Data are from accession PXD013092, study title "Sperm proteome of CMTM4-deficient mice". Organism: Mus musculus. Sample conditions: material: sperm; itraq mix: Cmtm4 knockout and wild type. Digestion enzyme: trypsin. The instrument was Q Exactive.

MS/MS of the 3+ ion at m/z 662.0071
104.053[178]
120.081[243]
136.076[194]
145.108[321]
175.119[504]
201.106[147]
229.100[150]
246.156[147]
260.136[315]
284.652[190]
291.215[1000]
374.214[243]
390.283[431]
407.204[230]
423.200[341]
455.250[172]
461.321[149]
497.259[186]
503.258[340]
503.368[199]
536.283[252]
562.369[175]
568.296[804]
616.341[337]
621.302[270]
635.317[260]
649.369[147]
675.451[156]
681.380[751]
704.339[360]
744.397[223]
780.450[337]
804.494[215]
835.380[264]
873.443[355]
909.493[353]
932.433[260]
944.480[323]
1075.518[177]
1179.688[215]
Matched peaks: 175.119 = y1 +R, 246.156 = y2 +A, 374.214 = y3 +Q, 503.258 = y4 +E, 616.341 = y5 +L, 744.397 = y6 +Q, 873.443 = y7 +E, 944.480 = y8 +A, 1075.518 = y9 +M, 497.259 = b3 +[iTRAQ4plex]-HSQ, 568.296 = b4 +A, 284.652 = b4^2, 681.380 = b5 +L, 780.450 = b6 +V, 909.493 = b7 +E, 455.250 = b7^2, 104.053 = imm M, 145.108 = intact tag
Leading candidate: [iTRAQ4plex]-HSQALVEMAEQLEQAR [0.99]
Modified residues: an iTRAQ 4-plex tag on the N-terminus
Chemical formula: C80[13C]3H138N25[15N]O28S
Calculated monoisotopic mass: 1982.9966 Da
Error: +1.5 ppm
Explained intensity: 50%
Bonds covered: 13 of 15
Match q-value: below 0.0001
From protein: Myosin-14 (Myh14, Q6URW6)
Location: 1222-1237
Neutral mass: 1982.999 Da
Order not shown by the fragments: H1-Q3